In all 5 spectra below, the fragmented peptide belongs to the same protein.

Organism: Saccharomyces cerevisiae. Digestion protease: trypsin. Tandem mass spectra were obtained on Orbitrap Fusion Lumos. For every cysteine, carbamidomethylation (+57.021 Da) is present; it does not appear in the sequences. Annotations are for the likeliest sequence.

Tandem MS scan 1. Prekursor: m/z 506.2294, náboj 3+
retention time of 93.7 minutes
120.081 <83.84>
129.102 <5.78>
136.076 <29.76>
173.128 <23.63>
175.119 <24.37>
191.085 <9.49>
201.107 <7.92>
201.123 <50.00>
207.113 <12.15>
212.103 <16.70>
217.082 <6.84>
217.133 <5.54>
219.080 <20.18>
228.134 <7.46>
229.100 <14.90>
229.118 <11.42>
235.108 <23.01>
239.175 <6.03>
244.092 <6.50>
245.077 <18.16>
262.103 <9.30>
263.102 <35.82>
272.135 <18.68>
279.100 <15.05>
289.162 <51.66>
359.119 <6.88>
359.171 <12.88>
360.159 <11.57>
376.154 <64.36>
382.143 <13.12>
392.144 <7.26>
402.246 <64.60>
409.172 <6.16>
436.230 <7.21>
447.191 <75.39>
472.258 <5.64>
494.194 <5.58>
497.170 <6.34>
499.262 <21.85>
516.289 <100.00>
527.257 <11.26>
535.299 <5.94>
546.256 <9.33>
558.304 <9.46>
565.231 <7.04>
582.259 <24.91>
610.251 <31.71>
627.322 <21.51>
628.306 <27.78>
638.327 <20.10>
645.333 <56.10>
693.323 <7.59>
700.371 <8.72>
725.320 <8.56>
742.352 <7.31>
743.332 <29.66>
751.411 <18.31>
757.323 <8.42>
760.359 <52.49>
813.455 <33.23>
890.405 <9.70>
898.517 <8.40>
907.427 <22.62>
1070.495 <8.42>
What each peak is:
mz,ion
175.119,y1 +R
289.162,y2 +N
402.246,y3 +L
516.289,y4 +N
645.333,y5 +E
760.359,y6 +D
907.427,y7 +F
1070.495,y8 +Y
229.118,b2 +DL
376.154,b3 +M[Oxidation]
447.191,b4 +A
610.251,b5 +Y
757.323,b6 +F
272.135,y2-NH3
499.262,y4-NH3
627.322,y5-H2O
628.306,y5-NH3
742.352,y6-H2O
743.332,y6-NH3
890.405,y7-NH3
546.256,b5-CH4SO
693.323,b6-CH4SO
201.123,a2
582.259,a5
191.085,int. M[Oxidation]A-CO
207.113,int. AY-CO
217.082,int. DE-CO
219.080,int. M[Oxidation]A
228.134,int. NL
235.108,int. AY
244.092,int. EN
245.077,int. DE
263.102,int. FD
359.119,int. DEN
382.143,int. M[Oxidation]AY
392.144,int. FDE
120.081,immonium F
136.076,immonium Y
Match: DLM[Oxidation]AYFDENLNR
Conf.: high, 99%
Also possible: n/a

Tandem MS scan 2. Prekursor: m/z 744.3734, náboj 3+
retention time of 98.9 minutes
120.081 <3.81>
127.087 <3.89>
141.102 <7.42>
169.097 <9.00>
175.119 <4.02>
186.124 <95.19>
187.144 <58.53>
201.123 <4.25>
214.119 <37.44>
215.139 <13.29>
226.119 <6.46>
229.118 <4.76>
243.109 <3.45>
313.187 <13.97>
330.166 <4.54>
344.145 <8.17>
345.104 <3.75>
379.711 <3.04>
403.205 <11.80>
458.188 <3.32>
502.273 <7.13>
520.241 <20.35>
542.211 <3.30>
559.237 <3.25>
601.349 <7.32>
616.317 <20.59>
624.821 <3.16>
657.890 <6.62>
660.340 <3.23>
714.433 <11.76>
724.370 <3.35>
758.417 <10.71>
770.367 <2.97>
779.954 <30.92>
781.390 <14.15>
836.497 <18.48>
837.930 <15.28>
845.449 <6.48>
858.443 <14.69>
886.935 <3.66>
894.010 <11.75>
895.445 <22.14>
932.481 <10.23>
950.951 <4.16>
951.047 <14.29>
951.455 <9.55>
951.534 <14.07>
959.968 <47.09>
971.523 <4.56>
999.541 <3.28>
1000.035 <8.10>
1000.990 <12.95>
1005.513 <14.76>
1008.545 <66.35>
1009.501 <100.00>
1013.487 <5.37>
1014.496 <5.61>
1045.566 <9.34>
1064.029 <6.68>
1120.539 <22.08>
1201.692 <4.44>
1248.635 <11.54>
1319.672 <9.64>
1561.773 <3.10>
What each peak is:
mz,ion
175.119,y1 +R
403.205,y3 +NN
502.273,y4 +V
616.317,y5 +N
858.443,y7 +IE
1005.513,y8 +F
1120.539,y9 +D
1248.635,y10 +K
624.821,y10²⁺
1319.672,y11 +A
660.340,y11²⁺
724.370,y12²⁺ +Q
1561.773,y13 +N
781.390,y13²⁺
837.930,y14²⁺ +I
895.445,y15²⁺ +D
959.968,y16²⁺ +E
1009.501,y17²⁺ +V
214.119,b2 +NV
313.187,b3 +V
886.935,y15-NH3²⁺
951.455,y16-NH3²⁺
1000.990,y17-NH3²⁺
186.124,a2
201.123,int. VE-CO
229.118,int. VE
243.109,int. NQ
344.145,int. VED
120.081,immonium F
Match: NVVEDINQAKDFIENVNNR
Conf.: high, 99%
Also possible: n/a

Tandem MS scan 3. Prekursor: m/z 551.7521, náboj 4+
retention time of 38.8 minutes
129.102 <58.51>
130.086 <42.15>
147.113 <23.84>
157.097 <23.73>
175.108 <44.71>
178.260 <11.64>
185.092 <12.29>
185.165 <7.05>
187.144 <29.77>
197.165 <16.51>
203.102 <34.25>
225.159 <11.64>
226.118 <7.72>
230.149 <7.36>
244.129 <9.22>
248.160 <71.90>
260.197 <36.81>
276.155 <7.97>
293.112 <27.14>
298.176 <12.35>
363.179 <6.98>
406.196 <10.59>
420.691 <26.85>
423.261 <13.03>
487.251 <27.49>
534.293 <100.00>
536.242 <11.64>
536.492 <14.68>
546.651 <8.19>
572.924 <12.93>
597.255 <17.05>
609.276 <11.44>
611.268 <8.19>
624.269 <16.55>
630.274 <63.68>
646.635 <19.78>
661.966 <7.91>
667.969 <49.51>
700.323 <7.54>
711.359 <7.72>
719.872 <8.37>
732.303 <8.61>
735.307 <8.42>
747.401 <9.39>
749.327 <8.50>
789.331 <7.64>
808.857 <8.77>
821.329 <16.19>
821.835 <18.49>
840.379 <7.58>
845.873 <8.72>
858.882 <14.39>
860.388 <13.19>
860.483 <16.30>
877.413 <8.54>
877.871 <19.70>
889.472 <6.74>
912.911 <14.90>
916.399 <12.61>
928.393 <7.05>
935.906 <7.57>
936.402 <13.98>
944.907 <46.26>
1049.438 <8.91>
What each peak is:
mz,ion
147.113,y1 +K
248.160,y2 +T
597.255,y5 +SM[Oxidation]D
363.179,y6²⁺ +K
840.379,y7 +D
420.691,y7²⁺
700.323,y12²⁺
858.882,y15²⁺ +TTD
572.924,y15³⁺
916.399,y16²⁺ +D
611.268,y16³⁺
944.907,y17²⁺ +G
630.274,y17³⁺
667.969,y18³⁺ +I
203.102,b2 +TT
129.102,y1-H2O
130.086,y1-NH3
230.149,y2-H2O
749.327,y13-NH3²⁺
912.911,y17-CH4SO²⁺
935.906,y17-H2O²⁺
936.402,y17-NH3²⁺
185.092,b2-H2O
298.176,b3-H2O
175.108,a2
244.129,int. DK
Match: TTIGDTTDKNTTDDKSM[Oxidation]DTK
Conf.: high, 99%
Also possible: n/a

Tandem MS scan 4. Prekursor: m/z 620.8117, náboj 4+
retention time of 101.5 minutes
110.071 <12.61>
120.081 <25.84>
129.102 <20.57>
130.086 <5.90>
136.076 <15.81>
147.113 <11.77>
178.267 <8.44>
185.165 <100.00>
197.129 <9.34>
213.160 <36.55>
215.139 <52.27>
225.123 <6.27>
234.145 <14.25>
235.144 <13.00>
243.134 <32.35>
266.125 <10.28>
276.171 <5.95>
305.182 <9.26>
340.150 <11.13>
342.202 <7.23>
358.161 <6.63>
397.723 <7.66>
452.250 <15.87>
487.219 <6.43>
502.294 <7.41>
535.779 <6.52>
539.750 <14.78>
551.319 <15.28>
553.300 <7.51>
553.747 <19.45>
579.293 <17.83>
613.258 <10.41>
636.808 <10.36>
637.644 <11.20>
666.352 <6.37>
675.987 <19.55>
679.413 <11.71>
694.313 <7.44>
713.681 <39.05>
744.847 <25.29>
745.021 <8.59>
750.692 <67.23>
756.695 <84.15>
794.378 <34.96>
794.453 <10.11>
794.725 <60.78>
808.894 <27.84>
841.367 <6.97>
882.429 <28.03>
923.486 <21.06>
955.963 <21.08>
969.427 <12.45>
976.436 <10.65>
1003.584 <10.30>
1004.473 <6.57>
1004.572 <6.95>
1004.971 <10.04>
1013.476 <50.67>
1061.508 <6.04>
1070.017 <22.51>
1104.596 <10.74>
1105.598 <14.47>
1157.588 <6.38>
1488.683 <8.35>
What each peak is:
mz,ion
147.113,y1 +K
234.145,y2 +S
305.182,y3 +A
452.250,y4 +F
551.319,y5 +V
679.413,y6 +K
397.723,y7²⁺ +D
923.486,y8 +E
535.779,y9²⁺ +F
1157.588,y10 +S
579.293,y10²⁺
636.808,y11²⁺ +D
1488.683,y13 +TD
744.847,y13²⁺
808.894,y14²⁺ +K
882.429,y15²⁺ +F
955.963,y16²⁺ +F
637.644,y16³⁺
1013.476,y17²⁺ +D
675.987,y17³⁺
1070.017,y18²⁺ +I
713.681,y18³⁺
756.695,y19³⁺ +E
213.160,b2 +VL
342.202,b3 +E
129.102,y1-H2O
130.086,y1-NH3
1004.473,y17-H2O²⁺
1004.971,y17-NH3²⁺
1061.508,y18-NH3²⁺
185.165,a2
215.139,int. LE-CO
225.123,int. LE-H2O
243.134,int. LE
276.171,int. FK
340.150,int. EID-H2O
358.161,int. EID
120.081,immonium F
Match: VLEIDFFKTDDSFEDKVFASK
Conf.: high, 99%
Also possible: n/a

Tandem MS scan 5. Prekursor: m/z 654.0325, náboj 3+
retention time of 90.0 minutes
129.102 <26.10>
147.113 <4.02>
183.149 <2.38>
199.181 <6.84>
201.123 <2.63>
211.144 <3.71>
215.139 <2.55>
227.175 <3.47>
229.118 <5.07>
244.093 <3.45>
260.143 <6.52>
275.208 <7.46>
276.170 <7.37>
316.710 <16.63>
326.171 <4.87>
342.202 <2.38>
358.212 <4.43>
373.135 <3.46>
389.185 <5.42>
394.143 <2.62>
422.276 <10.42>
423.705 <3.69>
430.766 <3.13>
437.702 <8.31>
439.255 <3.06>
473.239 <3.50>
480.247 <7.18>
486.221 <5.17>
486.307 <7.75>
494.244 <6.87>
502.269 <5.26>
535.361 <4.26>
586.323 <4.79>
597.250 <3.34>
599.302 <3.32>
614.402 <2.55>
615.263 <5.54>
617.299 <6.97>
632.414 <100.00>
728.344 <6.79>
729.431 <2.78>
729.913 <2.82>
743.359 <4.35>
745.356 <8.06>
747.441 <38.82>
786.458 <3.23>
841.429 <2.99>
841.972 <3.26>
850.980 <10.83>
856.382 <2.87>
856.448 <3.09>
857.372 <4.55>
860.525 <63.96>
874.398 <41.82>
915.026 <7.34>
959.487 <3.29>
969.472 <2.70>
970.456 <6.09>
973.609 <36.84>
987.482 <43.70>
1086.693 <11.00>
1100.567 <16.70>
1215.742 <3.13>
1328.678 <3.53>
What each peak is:
mz,ion
147.113,y1 +K
275.208,y2 +K
422.276,y3 +F
535.361,y4 +L
632.414,y5 +P
316.710,y5²⁺
747.441,y6 +D
860.525,y7 +I
430.766,y7²⁺
973.609,y8 +I
1086.693,y9 +L
1215.742,y10 +E
729.913,y12²⁺ +DQ
786.458,y13²⁺ +L
850.980,y14²⁺ +E
915.026,y15²⁺ +K
260.143,b2 +MK
389.185,b3 +E
502.269,b4 +L
617.299,b5 +D
745.356,b6 +Q
874.398,b7 +E
437.702,b7²⁺
987.482,b8 +L
494.244,b8²⁺
1100.567,b9 +I
1328.678,b11 +ID
129.102,y1-H2O
729.431,y6-H2O
841.972,y14-H2O²⁺
856.382,b7-H2O
857.372,b7-NH3
969.472,b8-H2O
970.456,b8-NH3
959.487,a8
183.149,int. PL-CO
199.181,int. LI-CO
201.123,int. LD-CO
211.144,int. PL
227.175,int. LI
229.118,int. LD
244.093,int. DQ
276.170,int. FK
326.171,int. IDP
342.202,int. IID
358.212,int. PLF
373.135,int. DQE
439.255,int. IIDP
473.239,int. DPLF
486.221,int. ELDQ
486.307,int. PLFK
Match: MKELDQELIIDPLFKK
Conf.: high, 99%
Also possible: n/a

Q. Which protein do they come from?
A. Condensin complex subunit 2 (BRN1, P38170).

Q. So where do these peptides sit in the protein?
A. MKELDQELIIDPLFKK (175-190), NVVEDINQAKDFIENVNNR (307-325), DLMAYFDENLNR (389-400), TTIGDTTDKNTTDDKSMDTK (431-450), VLEIDFFKTDDSFEDKVFASK (458-478).

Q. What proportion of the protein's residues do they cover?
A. 88 of 754 residues (12%).